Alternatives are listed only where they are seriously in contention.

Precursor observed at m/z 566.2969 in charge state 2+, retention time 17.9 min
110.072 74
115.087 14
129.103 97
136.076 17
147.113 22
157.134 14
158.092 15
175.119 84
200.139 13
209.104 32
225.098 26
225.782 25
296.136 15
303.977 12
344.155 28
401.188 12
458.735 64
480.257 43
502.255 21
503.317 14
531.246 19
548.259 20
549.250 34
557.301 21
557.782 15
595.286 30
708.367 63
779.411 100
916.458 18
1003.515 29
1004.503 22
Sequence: KSHAIDAFSR, high
Molecular formula: C49H78N16O15
Calculated mass: 1130.5833 Da
Explained intensity: 64%
Bonds covered: 7 of 9
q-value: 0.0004
Neutral mass: 1130.579 Da
Residues the ladder does not order: A7-S9
Peak annotations: 175.119 [y1 +R] | 480.257 [y4 +AFS] | 595.286 [y5 +D] | 708.367 [y6 +I] | 779.411 [y7 +A] | 916.458 [y8 +H] | 458.735 [y8(2+)] | 1003.515 [y9 +S] | 502.255 [y9(2+)] | 158.092 [y1-NH3] | 557.301 [p-H2O(2+)] | 557.782 [p-NH3(2+)] | 209.104 [internal HA] | 225.098 [internal SH] | 296.136 [internal SHA] | 110.072 [H immonium]

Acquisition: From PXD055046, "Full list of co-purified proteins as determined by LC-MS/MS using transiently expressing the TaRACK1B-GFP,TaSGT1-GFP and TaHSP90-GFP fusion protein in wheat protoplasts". The sample material stems from Triticum aestivum. The sample: material: protoplasts; genotype: transient expression of TaSGT1-GFP; treatment: bait TaSGT1-GFP; time: 16 h after transfection; extract: immunoprecipitation eluate. Digestion protease: trypsin. MS/MS fragmentation: HCD.